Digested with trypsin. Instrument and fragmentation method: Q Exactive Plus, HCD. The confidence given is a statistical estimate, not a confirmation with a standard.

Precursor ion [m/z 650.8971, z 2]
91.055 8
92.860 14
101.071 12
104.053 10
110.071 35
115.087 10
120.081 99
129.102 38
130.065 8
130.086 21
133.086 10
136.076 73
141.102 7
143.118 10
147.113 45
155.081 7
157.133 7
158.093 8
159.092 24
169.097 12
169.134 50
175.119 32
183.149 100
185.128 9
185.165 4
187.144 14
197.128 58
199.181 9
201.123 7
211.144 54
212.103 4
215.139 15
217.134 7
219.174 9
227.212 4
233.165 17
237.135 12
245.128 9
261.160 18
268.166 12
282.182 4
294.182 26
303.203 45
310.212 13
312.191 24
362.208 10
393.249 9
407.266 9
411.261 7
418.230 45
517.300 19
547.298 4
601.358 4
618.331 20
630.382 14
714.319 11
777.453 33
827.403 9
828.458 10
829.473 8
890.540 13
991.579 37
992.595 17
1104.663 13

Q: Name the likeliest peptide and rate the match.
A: VPLTIFLVN(+0.98)GVK (secure, 99%)

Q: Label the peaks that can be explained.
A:
| m/z | ion |
|---|---|
| 120.08 | immonium F |
| 129.10 | y1-H2O |
| 130.09 | y1-NH3 |
| 147.11 | y1 |
| 169.13 | a2 |
| 183.15 | int(PL-CO) |
| 187.14 | int(LT-CO) |
| 197.13 | b2 |
| 211.14 | int(PL) |
| 215.14 | int(LT) |
| 233.17 | int(IF-CO) |
| 261.16 | int(IF) |
| 294.18 | int(PLT-H2O) |
| 303.20 | y3 |
| 310.21 | b3 |
| 312.19 | int(PLT) |
| 362.21 | int(TIF) |
| 393.25 | b4-H2O |
| 411.26 | b4 |
| 418.23 | y4 |
| 517.30 | y5 |
| 601.36 | y11²⁺ |
| 630.38 | y6 |
| 777.45 | y7 |
| 890.54 | y8 |
| 991.58 | y9 |
| 1104.66 | y10 |

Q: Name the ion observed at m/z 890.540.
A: m/z: 890.540 | Ion: y8 | Description: the last 8 residues (IFLVNGVK), charge 1+

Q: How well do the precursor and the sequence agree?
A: The m/z calculates to 650.8974, so the error is -0.4 ppm.

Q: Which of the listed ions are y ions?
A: y1, y3, y4, y5, y6, y7, y8, y9, y10 and y11.